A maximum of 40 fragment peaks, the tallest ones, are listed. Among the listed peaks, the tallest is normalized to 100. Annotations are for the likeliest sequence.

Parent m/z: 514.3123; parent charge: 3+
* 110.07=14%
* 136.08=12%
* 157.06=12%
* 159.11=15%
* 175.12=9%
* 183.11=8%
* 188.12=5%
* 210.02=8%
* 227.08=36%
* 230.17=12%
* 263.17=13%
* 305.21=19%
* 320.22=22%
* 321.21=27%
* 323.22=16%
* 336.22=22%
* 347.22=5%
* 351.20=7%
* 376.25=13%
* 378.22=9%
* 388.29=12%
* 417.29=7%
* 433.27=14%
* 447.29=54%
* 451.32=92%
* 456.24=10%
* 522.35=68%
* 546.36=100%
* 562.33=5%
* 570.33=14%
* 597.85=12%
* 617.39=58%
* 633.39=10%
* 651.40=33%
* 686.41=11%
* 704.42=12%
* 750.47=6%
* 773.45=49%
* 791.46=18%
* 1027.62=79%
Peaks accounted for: y1 451.32, y2 522.35, y3 651.40, y4 750.47, b1 376.25, b2 447.29, b3 546.36, b4 617.39, b5 704.42, b6 791.46, y3-H2O 633.39, b5-H2O 686.41, b6-H2O 773.45, tag ion 305.21
Peptide call: (+304.21)-AAVASSVEAK(+304.21)
Confidence: very strong, 99%
PTMs: a TMTpro tag on the N-terminus and a TMTpro tag on K10; Formula: C55[13C]14H119N13[15N]4O21; Explained intensity: 57%; Bond coverage: 9 of 9; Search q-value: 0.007; Residues whose order the peaks leave open: none

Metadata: Protease: trypsin. Instrument: Orbitrap Exploris 480. Where isotope peaks gave a fragment's charge, it was converted to its singly charged m/z.